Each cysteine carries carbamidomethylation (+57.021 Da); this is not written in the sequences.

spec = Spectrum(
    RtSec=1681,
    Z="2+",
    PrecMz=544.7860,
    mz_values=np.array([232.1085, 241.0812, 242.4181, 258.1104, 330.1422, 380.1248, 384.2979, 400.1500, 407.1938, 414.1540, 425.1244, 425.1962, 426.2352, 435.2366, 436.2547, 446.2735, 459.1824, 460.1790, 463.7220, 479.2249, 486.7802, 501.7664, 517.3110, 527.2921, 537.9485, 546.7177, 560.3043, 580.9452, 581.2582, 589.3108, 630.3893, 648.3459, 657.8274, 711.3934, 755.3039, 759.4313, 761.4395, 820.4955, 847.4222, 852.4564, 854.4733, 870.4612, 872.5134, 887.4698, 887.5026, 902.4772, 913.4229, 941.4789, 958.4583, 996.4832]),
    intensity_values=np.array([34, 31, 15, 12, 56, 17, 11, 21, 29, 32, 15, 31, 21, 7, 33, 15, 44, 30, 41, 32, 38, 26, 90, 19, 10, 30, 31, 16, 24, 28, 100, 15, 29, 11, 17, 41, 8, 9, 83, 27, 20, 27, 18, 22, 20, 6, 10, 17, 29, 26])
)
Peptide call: SNQEIAALSR
Posterior probability: 99%
Chemical formula: C44H77N15O17 | Error: -4.3 ppm | Matched intensity: 29% | Bond coverage: 5 of 9 | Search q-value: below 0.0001 | Neutral mass: 1087.557 Da | Residues the ladder does not order: S1-N2, A7-R10
Assignments: {"446.2735": "y4", "517.3110": "y5", "630.3893": "y6", "759.4313": "y7", "887.5026": "y8", "330.1422": "b3", "459.1824": "b4", "870.4612": "y8-NH3"}

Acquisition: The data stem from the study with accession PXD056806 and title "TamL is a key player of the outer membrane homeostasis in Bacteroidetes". The origin of the sample is Flavobacterium johnsoniae. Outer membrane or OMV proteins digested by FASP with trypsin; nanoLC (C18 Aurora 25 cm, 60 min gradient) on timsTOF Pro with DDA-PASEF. Sample details: medium: CYE medium. Digestion: trypsin. Spectra from timsTOF Pro.